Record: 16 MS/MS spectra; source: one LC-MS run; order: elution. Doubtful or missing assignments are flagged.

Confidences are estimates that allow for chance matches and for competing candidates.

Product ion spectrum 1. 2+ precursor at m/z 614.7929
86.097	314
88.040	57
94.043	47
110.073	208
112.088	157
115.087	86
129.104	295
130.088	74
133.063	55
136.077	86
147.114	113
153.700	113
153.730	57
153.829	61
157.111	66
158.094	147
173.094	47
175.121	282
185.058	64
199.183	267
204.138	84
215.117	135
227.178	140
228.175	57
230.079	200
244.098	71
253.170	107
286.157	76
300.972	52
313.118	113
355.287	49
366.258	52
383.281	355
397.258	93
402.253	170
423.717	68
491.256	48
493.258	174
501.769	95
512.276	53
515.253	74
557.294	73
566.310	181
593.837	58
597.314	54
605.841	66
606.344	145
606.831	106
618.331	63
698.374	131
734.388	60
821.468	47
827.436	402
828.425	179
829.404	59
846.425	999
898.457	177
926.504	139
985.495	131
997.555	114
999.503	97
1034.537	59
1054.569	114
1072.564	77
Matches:
1. DNTAEWDHLK: 0.99
Modifications: none; Formula: C53H77N15O19; Intensity explained: 24%; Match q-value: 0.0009; Precursor neutral mass: 1227.571 Da; Cleavage: one end was not made by the enzyme
Fragment ions: 147.11 is y1+; 397.26 is y3+; 512.28 is y4+; 698.37 is y5+; 898.46 is y7+; 999.50 is y8+; 230.08 is b2+; 129.10 is y1-H2O+; 130.09 is y1-NH3+; 491.26 is y8-H2O++; 313.12 is b3-H2O+; 88.04 is a1+; 86.10 is imm(L/I); 110.07 is imm(H)

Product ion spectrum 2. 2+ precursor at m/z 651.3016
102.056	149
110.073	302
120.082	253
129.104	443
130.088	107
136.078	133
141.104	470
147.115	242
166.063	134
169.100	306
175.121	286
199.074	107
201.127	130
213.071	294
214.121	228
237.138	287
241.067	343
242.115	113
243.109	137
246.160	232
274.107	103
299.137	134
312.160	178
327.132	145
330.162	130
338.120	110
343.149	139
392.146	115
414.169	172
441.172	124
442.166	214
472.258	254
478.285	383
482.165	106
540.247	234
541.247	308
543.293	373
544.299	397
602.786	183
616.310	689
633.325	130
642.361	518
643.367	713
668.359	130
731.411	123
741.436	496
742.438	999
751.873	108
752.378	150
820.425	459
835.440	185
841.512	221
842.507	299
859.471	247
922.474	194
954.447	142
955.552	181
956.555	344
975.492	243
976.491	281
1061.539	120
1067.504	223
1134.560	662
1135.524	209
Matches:
1. C[Pyro-carbamidomethyl]PPGSPMNPPHK: 0.40
Precursor neutral mass: 1300.589 Da
Fragment ions: 147.12 is y1+; 478.29 is y4+; 820.43 is y7+; 1061.54 is y10+; 241.07 is b2+; 338.12 is b3+; 129.10 is y1-H2O+; 130.09 is y1-NH3+; 213.07 is a2+; 110.07 is imm(H)

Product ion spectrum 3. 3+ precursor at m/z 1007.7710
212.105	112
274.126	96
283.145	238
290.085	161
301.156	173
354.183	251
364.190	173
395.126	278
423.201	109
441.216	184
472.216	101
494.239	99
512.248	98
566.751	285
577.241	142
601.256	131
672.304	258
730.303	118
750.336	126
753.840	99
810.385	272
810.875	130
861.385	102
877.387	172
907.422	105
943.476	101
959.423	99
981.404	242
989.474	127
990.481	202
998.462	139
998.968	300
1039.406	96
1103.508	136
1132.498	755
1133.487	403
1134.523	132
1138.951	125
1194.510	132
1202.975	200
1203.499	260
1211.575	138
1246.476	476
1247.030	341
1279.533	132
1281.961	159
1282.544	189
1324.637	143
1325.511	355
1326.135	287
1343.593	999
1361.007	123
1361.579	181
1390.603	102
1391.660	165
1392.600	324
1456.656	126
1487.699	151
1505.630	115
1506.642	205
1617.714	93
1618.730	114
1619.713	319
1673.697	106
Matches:
1. GAATASASGAAEDGAC[Carbamidomethyl]GC[Carbamidomethyl]LPNPGTFEEC[Carbamidomethyl]HR: 0.90
Modifications: carbamidomethylation on C16, carbamidomethylation on C18 and carbamidomethylation on C28; Formula: C120H185N39O47S3; Intensity explained: 37%; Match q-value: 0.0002; Precursor neutral mass: 3020.291 Da; Cleavage: one end was not made by the enzyme
Fragment ions: 472.22 is y3+; 601.26 is y4+; 730.30 is y5+; 877.39 is y6+; 1132.50 is y9+; 566.75 is y9++; 1343.59 is y11+; 672.30 is y11++; 1456.66 is y12+; 1673.70 is y14+; 981.40 is y17++; 1138.95 is y20++; 1202.98 is y22++; 301.16 is b4+; 1194.51 is y22-NH3++; 283.15 is b4-H2O+; 354.18 is b5-H2O+; 441.22 is b6-H2O+; 512.25 is b7-H2O+

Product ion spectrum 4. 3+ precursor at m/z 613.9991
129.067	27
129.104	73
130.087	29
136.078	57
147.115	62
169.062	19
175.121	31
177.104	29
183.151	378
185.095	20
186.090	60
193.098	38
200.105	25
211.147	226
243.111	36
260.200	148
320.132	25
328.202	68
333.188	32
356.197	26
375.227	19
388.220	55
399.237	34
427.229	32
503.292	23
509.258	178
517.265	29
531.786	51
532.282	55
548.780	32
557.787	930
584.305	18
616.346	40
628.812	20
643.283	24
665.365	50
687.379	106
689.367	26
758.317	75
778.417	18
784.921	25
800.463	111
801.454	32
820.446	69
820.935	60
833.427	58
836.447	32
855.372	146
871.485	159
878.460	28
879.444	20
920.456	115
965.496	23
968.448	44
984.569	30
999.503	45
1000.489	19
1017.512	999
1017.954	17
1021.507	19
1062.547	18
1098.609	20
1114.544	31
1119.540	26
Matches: none found
Precursor neutral mass: 1838.975 Da

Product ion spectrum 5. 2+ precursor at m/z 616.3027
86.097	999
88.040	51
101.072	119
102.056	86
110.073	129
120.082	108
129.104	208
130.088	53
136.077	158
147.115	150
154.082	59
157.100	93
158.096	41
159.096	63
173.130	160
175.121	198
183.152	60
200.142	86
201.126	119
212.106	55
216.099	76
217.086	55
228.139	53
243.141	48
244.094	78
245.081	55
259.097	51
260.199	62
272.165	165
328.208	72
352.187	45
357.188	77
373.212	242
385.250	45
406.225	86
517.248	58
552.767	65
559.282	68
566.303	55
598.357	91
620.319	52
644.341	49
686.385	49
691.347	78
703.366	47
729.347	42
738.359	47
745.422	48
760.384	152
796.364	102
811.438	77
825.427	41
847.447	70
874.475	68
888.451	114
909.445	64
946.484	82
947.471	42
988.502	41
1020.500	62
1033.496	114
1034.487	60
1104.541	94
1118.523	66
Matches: none found
Precursor neutral mass: 1230.591 Da

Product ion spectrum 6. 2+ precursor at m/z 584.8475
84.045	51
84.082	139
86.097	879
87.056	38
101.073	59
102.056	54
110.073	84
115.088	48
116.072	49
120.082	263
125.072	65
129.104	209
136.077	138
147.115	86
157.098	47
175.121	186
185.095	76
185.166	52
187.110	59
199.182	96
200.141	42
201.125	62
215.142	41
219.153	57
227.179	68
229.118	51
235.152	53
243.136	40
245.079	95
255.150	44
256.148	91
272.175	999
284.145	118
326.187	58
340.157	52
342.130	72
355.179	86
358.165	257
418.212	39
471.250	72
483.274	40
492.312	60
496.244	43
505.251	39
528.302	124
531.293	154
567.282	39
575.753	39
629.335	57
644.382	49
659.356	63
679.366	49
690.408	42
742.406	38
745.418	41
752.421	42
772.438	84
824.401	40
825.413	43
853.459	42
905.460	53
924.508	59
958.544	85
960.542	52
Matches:
1. IPSVLQGEVAR: 0.85
Modifications: none; Formula: C51H89N15O16; Intensity explained: 27%; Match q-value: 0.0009; Precursor neutral mass: 1167.680 Da; Cleavage: one end was not made by the enzyme
Fragment ions: 175.12 is y1+; 531.29 is y5+; 659.36 is y6+; 772.44 is y7+; 958.54 is y9+; 528.30 is y10++; 84.05 is imm(E-H2O); 86.10 is imm(L/I); 101.07 is imm(Q); 102.06 is imm(E)

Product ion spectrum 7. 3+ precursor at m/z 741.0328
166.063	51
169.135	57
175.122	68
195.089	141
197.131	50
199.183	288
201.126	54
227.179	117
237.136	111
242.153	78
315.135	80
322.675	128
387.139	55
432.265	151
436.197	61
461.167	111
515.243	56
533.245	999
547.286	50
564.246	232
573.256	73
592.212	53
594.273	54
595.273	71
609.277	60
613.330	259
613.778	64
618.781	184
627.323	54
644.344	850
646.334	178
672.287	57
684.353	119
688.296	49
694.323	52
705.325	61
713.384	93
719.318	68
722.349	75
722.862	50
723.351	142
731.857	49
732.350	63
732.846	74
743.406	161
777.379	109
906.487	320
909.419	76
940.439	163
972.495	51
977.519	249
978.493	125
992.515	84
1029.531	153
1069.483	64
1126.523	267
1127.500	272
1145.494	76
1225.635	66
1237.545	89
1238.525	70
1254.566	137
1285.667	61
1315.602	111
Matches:
1. IQDNHDGTYTVAYVPDVTGR: 0.90
Modifications: none; Formula: C96H145N27O34; Intensity explained: 35%; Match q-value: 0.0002; Precursor neutral mass: 2220.077 Da; Cleavage: one end was not made by the enzyme
Fragment ions: 175.12 is y1+; 432.27 is y4+; 547.29 is y5+; 644.34 is y6+; 322.68 is y6++; 743.41 is y7+; 906.49 is y8+; 977.52 is y9+; 242.15 is b2+; 1145.49 is b10+; 573.26 is b10++; 1315.60 is b12+; 627.32 is y6-NH3+; 1127.50 is b10-H2O+; 564.25 is b10-H2O++; 613.78 is b11-H2O++

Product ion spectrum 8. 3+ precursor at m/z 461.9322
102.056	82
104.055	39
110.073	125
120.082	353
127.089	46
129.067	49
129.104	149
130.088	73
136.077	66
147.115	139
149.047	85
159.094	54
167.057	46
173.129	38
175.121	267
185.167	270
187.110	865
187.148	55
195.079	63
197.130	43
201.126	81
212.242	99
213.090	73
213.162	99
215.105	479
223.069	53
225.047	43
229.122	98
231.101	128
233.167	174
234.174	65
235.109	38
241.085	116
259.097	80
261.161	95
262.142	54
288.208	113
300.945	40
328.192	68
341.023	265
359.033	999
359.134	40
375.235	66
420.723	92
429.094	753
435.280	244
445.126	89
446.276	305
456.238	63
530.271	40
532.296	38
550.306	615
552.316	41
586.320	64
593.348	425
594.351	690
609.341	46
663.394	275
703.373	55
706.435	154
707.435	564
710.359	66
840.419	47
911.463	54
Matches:
1. VILFAHNDLVDK: 0.80
Precursor neutral mass: 1382.775 Da
Fragment ions: 147.12 is y1+; 262.14 is y2+; 703.37 is y6+; 840.42 is y7+; 420.72 is y7++; 911.46 is y8+; 456.24 is y8++; 586.32 is y10++; 213.16 is b2+; 129.10 is y1-H2O+; 130.09 is y1-NH3+; 663.39 is b6-H2O+; 185.17 is a2+; 110.07 is imm(H); 120.08 is imm(F)

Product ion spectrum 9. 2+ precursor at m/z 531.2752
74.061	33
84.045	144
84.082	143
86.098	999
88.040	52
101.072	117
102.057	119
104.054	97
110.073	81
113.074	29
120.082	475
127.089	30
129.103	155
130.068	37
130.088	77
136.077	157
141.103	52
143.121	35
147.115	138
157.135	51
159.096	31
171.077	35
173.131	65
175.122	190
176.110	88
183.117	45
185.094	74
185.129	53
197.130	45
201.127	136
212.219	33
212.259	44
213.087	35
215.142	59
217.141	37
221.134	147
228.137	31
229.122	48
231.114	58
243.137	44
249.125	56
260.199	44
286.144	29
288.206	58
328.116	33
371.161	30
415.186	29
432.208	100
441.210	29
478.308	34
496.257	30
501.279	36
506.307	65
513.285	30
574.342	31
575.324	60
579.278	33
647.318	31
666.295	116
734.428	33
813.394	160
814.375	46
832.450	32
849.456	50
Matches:
1. DPDDLAFLR: 0.40
Precursor neutral mass: 1060.536 Da
Fragment ions: 175.12 is y1+; 288.21 is y2+; 506.31 is y4+; 734.43 is y6+; 849.46 is y7+; 213.09 is b2+; 328.12 is b3+; 88.04 is a1+; 185.09 is a2+; 415.19 is int DDLA; 86.10 is imm(L/I); 120.08 is imm(F)

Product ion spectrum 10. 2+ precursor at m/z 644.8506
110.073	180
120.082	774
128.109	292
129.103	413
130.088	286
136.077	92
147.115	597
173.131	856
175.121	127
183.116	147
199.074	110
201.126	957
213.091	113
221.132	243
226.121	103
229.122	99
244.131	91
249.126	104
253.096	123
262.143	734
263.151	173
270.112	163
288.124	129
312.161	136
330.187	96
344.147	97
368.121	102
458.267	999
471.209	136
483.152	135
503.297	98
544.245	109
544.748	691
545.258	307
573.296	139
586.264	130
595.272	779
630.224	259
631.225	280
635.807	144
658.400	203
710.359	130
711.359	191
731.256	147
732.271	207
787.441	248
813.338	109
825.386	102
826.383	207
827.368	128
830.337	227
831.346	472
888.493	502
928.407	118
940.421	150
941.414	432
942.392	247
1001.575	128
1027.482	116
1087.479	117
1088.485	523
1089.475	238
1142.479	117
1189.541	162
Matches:
1. ESALTELEQLR: 0.90
Modifications: none; Formula: C54H93N15O21; Intensity explained: 10%; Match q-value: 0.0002; Precursor neutral mass: 1287.687 Da; Cleavage: one end was not made by the enzyme
Fragment ions: 175.12 is y1+; 658.40 is y5+; 787.44 is y6+; 888.49 is y7+; 1001.58 is y8+; 288.12 is b3+; 199.07 is b2-H2O+; 270.11 is b3-H2O+

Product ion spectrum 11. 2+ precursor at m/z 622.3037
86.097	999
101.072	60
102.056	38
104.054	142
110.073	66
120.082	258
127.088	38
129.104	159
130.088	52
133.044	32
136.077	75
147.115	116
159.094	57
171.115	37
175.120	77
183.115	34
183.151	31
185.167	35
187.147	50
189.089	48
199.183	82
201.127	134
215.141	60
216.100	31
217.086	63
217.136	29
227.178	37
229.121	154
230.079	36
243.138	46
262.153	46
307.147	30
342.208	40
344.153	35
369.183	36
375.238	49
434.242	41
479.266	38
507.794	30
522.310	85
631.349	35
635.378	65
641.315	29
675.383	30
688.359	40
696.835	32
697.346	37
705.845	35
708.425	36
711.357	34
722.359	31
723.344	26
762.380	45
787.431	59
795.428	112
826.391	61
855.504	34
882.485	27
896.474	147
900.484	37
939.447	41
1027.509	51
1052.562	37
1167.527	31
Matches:
1. DTMTC[Carbamidomethyl]LFLSR: 0.99
Modifications: carbamidomethylation on C5; Formula: C52H86N14O17S2; Intensity explained: 51%; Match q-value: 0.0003; Precursor neutral mass: 1242.593 Da; Cleavage: one end was not made by the enzyme
Fragment ions: 175.12 is y1+; 262.15 is y2+; 375.24 is y3+; 522.31 is y4+; 635.38 is y5+; 795.43 is y6+; 896.47 is y7+; 1027.51 is y8+; 217.09 is b2+; 189.09 is a2+; 183.12 is int LS-H2O; 201.13 is int LS; 86.10 is imm(L/I); 104.05 is imm(M); 120.08 is imm(F); 133.04 is imm(C(cam))

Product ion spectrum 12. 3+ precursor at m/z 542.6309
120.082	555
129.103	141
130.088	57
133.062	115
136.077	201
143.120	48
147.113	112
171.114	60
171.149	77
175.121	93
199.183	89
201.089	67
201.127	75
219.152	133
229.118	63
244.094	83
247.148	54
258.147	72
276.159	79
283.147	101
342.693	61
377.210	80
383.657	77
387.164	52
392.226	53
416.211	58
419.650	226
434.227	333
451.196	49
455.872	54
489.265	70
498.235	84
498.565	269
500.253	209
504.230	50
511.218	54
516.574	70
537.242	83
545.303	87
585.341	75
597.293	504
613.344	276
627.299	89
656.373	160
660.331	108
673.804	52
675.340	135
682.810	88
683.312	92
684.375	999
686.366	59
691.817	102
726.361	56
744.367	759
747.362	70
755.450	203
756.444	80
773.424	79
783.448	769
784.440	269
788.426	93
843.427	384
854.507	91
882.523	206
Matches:
1. DRDLLAVVFYGTEK: 0.99
Modifications: none; Formula: C74H116N18O23; Intensity explained: 65%; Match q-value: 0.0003; Precursor neutral mass: 1624.871 Da; Cleavage: one end was not made by the enzyme
Fragment ions: 147.11 is y1+; 276.16 is y2+; 377.21 is y3+; 434.23 is y4+; 597.29 is y5+; 744.37 is y6+; 843.43 is y7+; 387.16 is b3+; 500.25 is b4+; 613.34 is b5+; 684.38 is b6+; 342.69 is b6++; 783.45 is b7+; 392.23 is b7++; 882.52 is b8+; 129.10 is y1-H2O+; 130.09 is y1-NH3+; 258.15 is y2-H2O+; 416.21 is y4-H2O+; 726.36 is y6-H2O+; 585.34 is a5+; 755.45 is a7+; 143.12 is int AV-CO; 171.11 is int AV; 219.15 is int VF-CO; 247.15 is int VF; 120.08 is imm(F); 136.08 is imm(Y)

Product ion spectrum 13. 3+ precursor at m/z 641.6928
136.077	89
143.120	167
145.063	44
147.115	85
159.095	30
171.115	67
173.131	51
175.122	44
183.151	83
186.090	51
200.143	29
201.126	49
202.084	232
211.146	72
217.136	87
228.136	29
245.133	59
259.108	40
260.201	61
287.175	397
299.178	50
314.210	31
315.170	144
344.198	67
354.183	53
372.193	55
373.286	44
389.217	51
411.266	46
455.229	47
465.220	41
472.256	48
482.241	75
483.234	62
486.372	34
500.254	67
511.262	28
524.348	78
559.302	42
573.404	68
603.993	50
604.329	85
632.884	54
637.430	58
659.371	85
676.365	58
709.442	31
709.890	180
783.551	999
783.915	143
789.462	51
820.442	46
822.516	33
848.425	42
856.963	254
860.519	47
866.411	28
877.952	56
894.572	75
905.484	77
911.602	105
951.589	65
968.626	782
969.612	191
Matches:
1. LPFFTSLTGGSLEELRR: 0.90
Modifications: none; Formula: C87H139N23O26; Intensity explained: 22%; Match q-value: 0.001; Precursor neutral mass: 1922.057 Da; Cleavage: one end was not made by the enzyme
Fragment ions: 175.12 is y1+; 287.18 is y4++; 559.30 is y10++; 659.37 is y12++; 709.89 is y13++; 856.96 is y15++; 905.48 is y16++; 603.99 is y16+++; 211.15 is b2+; 848.43 is y15-NH3++; 183.15 is a2+; 604.33 is y16+++ isotope

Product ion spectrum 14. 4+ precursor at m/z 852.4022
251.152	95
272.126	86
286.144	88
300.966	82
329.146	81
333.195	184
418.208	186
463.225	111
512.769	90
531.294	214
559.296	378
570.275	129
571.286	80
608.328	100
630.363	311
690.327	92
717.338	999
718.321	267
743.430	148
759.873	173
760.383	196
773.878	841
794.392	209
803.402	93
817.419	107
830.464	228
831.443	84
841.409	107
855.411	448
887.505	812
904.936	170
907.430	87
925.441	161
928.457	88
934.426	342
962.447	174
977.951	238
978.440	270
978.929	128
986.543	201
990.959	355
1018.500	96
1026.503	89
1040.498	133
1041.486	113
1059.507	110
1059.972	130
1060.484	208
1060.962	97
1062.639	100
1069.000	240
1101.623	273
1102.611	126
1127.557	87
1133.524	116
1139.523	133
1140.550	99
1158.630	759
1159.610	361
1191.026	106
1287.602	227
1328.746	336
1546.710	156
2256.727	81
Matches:
1. KHNEVWMVDFYSPWC[Carbamidomethyl]HPC[Carbamidomethyl]QVLMPEWK at M+3: 0.85
Modifications: carbamidomethylation on C15 and carbamidomethylation on C18; Formula: C157H219N39O39S4; Intensity explained: 18%; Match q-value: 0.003; Precursor neutral mass: 3405.580 Da (M+3 peak)
Fragment ions: 333.20 is y2+; 559.30 is y4+; 690.33 is y5+; 803.40 is y6+; 1287.60 is y10+; 934.43 is y14++; 977.95 is y15++; 794.39 is b6+; 925.44 is b7+; 463.23 is b7++; 1139.52 is b9+; 570.28 is b9++; 907.43 is b7-H2O+

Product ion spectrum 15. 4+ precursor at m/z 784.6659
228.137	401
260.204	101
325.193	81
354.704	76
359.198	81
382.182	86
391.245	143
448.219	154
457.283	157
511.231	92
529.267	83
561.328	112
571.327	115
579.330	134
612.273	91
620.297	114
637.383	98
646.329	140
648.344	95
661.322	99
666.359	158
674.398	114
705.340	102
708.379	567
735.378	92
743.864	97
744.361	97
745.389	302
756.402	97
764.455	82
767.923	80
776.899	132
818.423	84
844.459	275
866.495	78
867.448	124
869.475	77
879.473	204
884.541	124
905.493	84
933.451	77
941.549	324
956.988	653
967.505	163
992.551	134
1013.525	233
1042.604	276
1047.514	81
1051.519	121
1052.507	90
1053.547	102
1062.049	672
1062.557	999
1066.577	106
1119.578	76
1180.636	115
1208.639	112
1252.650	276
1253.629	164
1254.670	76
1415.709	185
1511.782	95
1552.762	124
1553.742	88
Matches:
1. THGIAVSPC[Carbamidomethyl]GAYLAIITTEGMIN[Deamidated]GLHPVNK: 0.90
Modifications: carbamidomethylation on C9 and deamidation on N23; Formula: C138H223N37O42S2; Intensity explained: 19%; Precursor neutral mass: 3134.634 Da
Fragment ions: 457.28 is y4+; 764.46 is y7+; 879.47 is y8+; 992.55 is y9+; 1180.64 is y11+; 869.48 is y16++; 579.33 is b6+; 666.36 is b7+; 1051.52 is b11+; 1511.78 is b15+; 756.40 is b15++; 646.33 is y12-H2O++; 561.33 is b6-H2O+; 648.34 is b7-H2O+; 745.39 is b8-H2O+

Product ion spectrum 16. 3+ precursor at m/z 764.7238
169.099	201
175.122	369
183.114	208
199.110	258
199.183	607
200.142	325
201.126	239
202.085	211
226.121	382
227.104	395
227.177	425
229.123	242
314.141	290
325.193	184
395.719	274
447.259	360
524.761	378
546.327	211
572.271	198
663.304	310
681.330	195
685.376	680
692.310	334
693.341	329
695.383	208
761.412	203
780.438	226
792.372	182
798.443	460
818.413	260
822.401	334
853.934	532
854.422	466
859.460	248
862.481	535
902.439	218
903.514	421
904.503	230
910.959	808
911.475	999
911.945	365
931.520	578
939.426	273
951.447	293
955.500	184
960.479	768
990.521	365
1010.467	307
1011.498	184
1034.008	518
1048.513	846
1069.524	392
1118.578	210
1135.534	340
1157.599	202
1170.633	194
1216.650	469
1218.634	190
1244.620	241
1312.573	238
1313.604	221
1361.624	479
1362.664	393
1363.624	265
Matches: no reliable match
Precursor neutral mass: 2291.150 Da

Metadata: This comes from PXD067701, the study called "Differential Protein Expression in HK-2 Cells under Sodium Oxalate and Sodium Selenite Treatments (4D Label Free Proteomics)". The analysed material came from Homo sapiens. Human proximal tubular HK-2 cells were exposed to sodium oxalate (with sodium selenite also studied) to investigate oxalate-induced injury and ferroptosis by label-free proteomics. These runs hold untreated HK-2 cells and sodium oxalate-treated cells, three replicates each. Experimental condition: strain: HK-2; material: cells; treatment: sodium oxalate. Digestion: trypsin. Spectra were acquired by HCD fragmentation; the instrument was Q Exactive.